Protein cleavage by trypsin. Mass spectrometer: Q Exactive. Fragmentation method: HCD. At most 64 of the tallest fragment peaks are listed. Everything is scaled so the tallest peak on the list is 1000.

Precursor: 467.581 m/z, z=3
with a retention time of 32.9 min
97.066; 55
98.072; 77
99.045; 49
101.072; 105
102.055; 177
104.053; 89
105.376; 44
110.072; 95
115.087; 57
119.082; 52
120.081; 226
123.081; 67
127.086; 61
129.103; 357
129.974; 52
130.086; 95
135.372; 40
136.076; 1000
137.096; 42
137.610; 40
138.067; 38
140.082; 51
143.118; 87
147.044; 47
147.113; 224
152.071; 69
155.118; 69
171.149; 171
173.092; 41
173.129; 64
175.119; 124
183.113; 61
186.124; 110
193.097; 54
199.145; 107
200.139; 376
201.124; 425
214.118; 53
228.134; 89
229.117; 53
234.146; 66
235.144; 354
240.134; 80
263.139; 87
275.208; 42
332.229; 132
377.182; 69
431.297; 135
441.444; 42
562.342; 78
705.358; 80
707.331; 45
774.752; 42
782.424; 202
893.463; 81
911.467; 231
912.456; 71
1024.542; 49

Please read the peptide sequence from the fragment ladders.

Precursor neutral mass is 1399.721 Da (m/z 467.581, charge state 3+).

From a start of water plus a proton (19.018), the y ions read from the C-terminal end:
y1 147.113: +128.095 = K
y2 275.208: +128.095 = K
y3 332.229: +57.021 = G
y4 431.297: +99.068 = V
y5 562.342: +131.045 = M
y7 782.424: +220.082 = a gap that could be G + Y
y8 911.467: +129.043 = E
y9 1024.542: +113.075 = L/I
Whole peptide (MH+) minus the last y ion: 376.19 = an unassigned stretch

The b ladder begins at 1.007 (a proton) and is read from the N-terminus:
b2 263.139: +262.132 = a gap that could be V + Y
b3 377.182: +114.043 = N

Partial sequence: [gap 262.132]NLE[gap 220.082]MVGKK. Read L as L or I.

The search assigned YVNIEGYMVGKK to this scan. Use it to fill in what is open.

The gap of 262.132 is YV, calculated 262.132.
The gap of 220.082 is GY, calculated 220.085.
Calculated mass 1399.717 Da; observed 1399.721 Da.

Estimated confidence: 99%
Peak identities:
y1 +K 147.11
y2 +K 275.21
y3 +G 332.23
y4 +V 431.30
y5 +M 562.34
y7 +GY 782.42
y8 +E 911.47
y9 +I 1024.54
b2 +YV 263.14
b3 +N 377.18
y1-H2O 129.10
y1-NH3 130.09
y8-H2O 893.46
a2 235.14
internal GK 186.12
internal NI-CO 200.14
internal VN 214.12
internal NI 228.13
imm(E) 102.06
imm(M) 104.05
imm(Y) 136.08